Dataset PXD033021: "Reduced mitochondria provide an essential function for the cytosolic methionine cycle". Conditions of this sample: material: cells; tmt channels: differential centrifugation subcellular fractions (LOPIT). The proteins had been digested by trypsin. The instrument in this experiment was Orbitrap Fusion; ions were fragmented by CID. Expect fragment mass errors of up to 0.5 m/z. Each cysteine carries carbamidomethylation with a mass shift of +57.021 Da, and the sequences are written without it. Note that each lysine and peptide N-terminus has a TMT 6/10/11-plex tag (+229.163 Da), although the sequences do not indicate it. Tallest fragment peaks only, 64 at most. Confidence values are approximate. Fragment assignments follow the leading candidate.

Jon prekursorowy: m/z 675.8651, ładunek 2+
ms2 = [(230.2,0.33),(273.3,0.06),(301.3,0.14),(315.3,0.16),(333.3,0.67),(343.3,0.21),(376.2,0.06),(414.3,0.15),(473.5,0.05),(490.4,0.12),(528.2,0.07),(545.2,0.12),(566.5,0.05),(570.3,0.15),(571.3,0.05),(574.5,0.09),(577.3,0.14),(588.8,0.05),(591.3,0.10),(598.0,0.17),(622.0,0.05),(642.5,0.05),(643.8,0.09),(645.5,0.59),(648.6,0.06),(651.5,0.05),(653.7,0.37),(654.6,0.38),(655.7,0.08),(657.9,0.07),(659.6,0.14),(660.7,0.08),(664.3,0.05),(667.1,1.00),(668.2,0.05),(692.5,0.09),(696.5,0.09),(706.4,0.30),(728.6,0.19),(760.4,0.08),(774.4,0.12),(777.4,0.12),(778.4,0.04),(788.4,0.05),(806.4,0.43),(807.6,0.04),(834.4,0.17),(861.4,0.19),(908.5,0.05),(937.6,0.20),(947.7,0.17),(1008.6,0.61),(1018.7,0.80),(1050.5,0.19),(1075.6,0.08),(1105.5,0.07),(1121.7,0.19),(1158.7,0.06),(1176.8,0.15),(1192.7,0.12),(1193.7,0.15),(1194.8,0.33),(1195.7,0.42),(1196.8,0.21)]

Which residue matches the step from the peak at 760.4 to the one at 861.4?
A gap of 101.0 fits threonine (T), residue mass 101.0.

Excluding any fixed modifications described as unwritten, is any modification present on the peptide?
No, nothing to report.

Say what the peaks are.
{"333.3": "y3", "545.2": "y5", "273.3": "y5^2+", "760.4": "y7", "861.4": "y8", "1008.6": "y9", "343.3": "b1", "490.4": "b2", "591.3": "b3", "692.5": "b4", "806.4": "b5", "1018.7": "b7", "1105.5": "b8", "1176.8": "b9", "528.2": "y5-NH3", "642.5": "y6-NH3", "788.4": "b5-H2O", "1158.7": "b9-H2O", "315.3": "a1", "667.1": "parent-H2O^2+", "807.6": "b5 13C"}

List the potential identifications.
IFTTNPDSAR
Conf.: 0.99

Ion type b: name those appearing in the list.
b1, b2, b3, b4, b5, b7, b8 and b9.

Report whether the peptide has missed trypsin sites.
Missed sites: 0.

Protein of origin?
UDP-glucose 6-dehydrogenase (PAPYR_8989, A0ABQ8U9G9), residues 147 to 156.

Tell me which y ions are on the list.
y3, y5, y7, y8 and y9.